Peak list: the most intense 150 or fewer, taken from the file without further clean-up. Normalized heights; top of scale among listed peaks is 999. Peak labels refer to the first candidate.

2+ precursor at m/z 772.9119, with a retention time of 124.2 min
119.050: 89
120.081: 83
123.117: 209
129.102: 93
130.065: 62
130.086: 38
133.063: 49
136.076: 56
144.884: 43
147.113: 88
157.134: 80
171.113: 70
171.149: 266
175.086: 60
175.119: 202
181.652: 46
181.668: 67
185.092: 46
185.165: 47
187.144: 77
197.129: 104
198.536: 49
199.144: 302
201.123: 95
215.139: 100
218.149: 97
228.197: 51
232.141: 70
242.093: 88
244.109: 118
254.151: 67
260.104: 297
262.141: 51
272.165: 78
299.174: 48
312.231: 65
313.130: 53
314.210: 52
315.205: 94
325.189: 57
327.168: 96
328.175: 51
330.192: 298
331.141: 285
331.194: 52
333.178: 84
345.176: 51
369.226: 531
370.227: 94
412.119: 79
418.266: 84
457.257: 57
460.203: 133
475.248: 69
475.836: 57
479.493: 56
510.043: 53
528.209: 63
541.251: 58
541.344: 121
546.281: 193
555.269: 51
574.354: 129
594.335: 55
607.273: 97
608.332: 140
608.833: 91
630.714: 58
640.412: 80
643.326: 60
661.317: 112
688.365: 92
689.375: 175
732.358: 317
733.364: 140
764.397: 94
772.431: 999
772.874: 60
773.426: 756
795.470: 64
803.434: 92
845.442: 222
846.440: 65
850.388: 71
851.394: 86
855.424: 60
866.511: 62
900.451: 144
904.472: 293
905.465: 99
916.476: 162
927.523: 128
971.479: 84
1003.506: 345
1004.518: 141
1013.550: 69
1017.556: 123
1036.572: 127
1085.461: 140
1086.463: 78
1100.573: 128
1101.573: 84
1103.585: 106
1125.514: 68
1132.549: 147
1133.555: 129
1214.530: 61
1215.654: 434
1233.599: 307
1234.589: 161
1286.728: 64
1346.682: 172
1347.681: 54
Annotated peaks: 1003.506 y11+, 732.358 y8+, 1233.599 y13+, 199.144 b2+, 171.149 a2+, 845.442 y9+, 546.281 y6+, 1346.682 y14+, 916.476 y10+, 1132.549 y12+, 1004.518 y11+ iso1, 733.364 y8+ iso1, 1133.555 y12+ iso1, 661.317 y7+, 764.397 precursor-NH3++, 129.102 y1-H2O+, 147.113 y1+, 333.178 y3+, 475.248 y5+, 846.440 y9+ iso1, 312.231 b3+, 795.470 b8-H2O+, 866.511 b9-H2O+, 1347.681 y14+ iso1, 314.210 internal-VLT, 262.141 y2+, 130.086 y1-NH3+
Proposed peptide: VVLTESALADAAAADK - very high, 99%
Mods: none
Elemental formula: C66H113N17O25
Calculated monoisotopic mass: 1543.8094 Da
Precursor error: -0.1 ppm
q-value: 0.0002
Source protein: Putative amidase AmiA2 (amiA2, P9WQ99)
Position in protein: 60-75
Species: Mycobacterium tuberculosis

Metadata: The sample is from Mycobacterium tuberculosis H37Rv. The proteins were cleaved with trypsin. Acquisition was done on Orbitrap Eclipse.